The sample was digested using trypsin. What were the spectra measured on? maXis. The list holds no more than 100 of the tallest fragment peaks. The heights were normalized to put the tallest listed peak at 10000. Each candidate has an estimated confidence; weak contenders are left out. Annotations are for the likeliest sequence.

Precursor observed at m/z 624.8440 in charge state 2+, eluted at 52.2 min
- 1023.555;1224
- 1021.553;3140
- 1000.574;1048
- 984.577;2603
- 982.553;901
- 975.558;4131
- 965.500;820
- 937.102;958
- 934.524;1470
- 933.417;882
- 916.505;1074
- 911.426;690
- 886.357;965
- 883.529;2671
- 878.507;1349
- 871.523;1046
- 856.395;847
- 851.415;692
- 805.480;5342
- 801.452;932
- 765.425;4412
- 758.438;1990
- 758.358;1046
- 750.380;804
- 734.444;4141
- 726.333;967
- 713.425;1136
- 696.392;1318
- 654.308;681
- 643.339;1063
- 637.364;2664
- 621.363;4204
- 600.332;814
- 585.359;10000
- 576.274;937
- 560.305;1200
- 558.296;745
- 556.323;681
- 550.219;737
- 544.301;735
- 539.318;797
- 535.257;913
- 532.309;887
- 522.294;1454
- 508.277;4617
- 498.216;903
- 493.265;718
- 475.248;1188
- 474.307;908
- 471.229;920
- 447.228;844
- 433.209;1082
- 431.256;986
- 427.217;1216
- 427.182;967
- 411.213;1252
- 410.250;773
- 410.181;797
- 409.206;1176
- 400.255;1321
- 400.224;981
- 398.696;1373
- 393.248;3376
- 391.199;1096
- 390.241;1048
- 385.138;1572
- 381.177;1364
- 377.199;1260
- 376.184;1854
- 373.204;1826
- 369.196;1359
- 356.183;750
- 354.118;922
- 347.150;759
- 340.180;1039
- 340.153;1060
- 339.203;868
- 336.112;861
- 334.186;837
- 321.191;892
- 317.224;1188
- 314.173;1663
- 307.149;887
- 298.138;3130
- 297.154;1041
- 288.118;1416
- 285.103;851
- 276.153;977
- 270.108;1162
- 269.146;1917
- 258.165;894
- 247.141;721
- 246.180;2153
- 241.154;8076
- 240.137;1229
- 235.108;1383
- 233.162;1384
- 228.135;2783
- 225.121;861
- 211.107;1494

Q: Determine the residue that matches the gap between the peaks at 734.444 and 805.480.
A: Observed difference: 71.036. Matching residue: alanine (A). Residue mass: 71.037.

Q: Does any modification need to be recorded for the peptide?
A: No modification to report.

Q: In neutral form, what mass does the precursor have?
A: Evaluating 2 × (m/z − 1.00728) gives 1247.673 Da.

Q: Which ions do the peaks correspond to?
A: 211.107 (b2-NH3); 228.135 (b2); 246.180 (y2); 270.108 (int. SEA-H2O); 288.118 (int. SEA); 297.154 (b3-H2O); 298.138 (b3-NH3); 314.173 (int. EAI); 376.184 (int. IDF); 393.248 (y3); 427.182 (b4-NH3); 498.216 (b5-NH3); 508.277 (y4); 621.363 (y5); 734.444 (y6); 805.480 (y7); 916.505 (y8-H2O); 934.524 (y8); 1021.553 (y9)

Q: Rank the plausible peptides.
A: LNSEAIIDFVK (firm, 99%)

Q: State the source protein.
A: Brefeldin A-inhibited guanine nucleotide-exchange protein 2 (BIG2, Q9LZX8), residues 1081 to 1091; it is shared, with other genes numbering 7.

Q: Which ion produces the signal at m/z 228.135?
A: The annotation at m/z 228.135 is b2, which stands for the first 2 residues (LN), charge 1+.